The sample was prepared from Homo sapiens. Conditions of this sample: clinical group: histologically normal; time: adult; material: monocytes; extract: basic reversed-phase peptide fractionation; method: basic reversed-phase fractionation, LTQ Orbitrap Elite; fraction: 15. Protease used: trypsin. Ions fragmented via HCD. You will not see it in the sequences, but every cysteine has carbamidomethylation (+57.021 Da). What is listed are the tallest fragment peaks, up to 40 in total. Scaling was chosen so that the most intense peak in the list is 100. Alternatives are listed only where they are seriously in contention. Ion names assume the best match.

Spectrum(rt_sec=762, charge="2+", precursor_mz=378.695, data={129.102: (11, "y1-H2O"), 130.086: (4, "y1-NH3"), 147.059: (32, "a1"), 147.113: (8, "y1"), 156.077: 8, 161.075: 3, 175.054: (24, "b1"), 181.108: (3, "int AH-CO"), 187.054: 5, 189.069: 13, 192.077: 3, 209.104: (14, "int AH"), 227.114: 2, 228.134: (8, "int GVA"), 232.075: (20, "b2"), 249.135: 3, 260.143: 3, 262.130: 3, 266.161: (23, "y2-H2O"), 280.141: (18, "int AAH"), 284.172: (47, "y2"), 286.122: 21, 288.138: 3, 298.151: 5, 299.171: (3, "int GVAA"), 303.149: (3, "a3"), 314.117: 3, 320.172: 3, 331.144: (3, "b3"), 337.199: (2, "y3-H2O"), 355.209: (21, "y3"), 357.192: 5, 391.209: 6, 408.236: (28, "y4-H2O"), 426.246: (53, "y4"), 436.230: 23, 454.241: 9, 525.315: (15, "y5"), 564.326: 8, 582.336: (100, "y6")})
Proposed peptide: (+43.01)-MGVAAHK (99%)
Modified residues: carbamylation on the N-terminus; Chemical formula: C31H53N11O9S; Explained intensity: 78%; Organism: Homo sapiens